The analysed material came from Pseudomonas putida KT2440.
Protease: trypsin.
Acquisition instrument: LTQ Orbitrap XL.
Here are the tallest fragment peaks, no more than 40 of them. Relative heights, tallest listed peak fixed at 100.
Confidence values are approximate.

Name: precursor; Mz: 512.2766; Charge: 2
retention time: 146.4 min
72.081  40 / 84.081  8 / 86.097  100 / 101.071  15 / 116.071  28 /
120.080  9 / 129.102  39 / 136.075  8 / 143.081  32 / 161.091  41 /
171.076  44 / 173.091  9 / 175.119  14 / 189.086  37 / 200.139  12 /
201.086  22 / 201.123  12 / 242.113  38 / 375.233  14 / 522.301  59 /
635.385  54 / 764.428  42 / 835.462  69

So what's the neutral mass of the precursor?
Mass (neutral) 1022.539 Da, computed as (m/z − 1.00728) × 2.

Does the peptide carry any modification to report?
No, nothing to report.

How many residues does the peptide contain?
The peptide has 9 residues.

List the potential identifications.
STAELFSLR
Probability correct: 99%

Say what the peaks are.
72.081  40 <?> / 84.081  8 <?> / 86.097  100 <imm. L/I> / 101.071  15 <?> / 116.071  28 <?> /
120.080  9 <imm. F> / 129.102  39 <?> / 136.075  8 <?> / 143.081  32 <?> / 161.091  41 <a2> /
171.076  44 <b2-H2O> / 173.091  9 <int TA> / 175.119  14 <y1> / 189.086  37 <b2> / 200.139  12 <?> /
201.086  22 <int AE> / 201.123  12 <int SL> / 242.113  38 <b3-H2O> / 375.233  14 <y3> / 522.301  59 <y4> /
635.385  54 <y5> / 764.428  42 <y6> / 835.462  69 <y7>

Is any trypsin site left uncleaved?
Missed cleavages: none.

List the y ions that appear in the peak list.
y1, y3, y4, y5, y6 and y7.

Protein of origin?
Peptidase, TldD/PmbA family (PP_4949, Q88D78), residues 17 to 25.